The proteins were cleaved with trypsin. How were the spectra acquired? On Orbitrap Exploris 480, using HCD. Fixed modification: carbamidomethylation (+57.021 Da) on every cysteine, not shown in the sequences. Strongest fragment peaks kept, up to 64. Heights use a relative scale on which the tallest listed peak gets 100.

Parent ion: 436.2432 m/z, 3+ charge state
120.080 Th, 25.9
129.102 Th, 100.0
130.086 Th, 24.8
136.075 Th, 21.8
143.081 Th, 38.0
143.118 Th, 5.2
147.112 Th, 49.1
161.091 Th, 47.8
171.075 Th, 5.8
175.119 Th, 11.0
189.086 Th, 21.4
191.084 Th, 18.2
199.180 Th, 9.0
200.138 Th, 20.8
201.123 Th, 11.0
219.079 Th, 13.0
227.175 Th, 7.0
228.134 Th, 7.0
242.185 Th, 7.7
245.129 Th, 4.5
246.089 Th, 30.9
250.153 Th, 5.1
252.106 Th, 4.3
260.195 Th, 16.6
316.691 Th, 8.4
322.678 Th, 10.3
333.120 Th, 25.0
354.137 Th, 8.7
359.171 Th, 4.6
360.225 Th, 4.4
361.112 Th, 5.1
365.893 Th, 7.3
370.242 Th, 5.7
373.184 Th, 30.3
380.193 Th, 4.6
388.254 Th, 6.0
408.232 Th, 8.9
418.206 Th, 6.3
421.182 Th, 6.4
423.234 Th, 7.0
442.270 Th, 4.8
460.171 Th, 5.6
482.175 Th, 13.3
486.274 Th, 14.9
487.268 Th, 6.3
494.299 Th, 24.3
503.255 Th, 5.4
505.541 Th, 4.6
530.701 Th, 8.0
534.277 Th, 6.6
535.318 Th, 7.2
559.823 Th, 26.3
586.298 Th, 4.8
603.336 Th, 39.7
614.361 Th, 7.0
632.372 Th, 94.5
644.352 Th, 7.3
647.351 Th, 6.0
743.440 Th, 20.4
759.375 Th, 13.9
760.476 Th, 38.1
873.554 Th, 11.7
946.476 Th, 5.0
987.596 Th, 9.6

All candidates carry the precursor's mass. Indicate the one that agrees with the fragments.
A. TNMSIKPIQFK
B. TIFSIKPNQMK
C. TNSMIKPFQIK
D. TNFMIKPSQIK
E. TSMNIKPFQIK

TSMNIKPFQIK, candidate E.

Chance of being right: 99%
Peak assignments:
imm(F) 120.080
y(1)-18 129.102
y(1)-17 130.086
y(1) 147.112
a(2) 161.091
b(2)-18 171.075
b(2) 189.086
int SM-28 191.084
int NI-28 200.138
int SM 219.079
int NI 228.134
y(2)-18 242.185
int PF 245.129
int MN 246.089
y(2) 260.195
y(5)^2 316.691
int SMN 333.120
int MNI 359.171
y(3)-18 370.242
int PFQ 373.184
y(3) 388.254
int MNIK 487.268
y(8)^2 494.299
y(4) 535.318
y(9)^2 559.823
y(10)^2 603.336
y(5) 632.372
y(6)-17 743.440
y(6) 760.476
y(7) 873.554
y(8) 987.596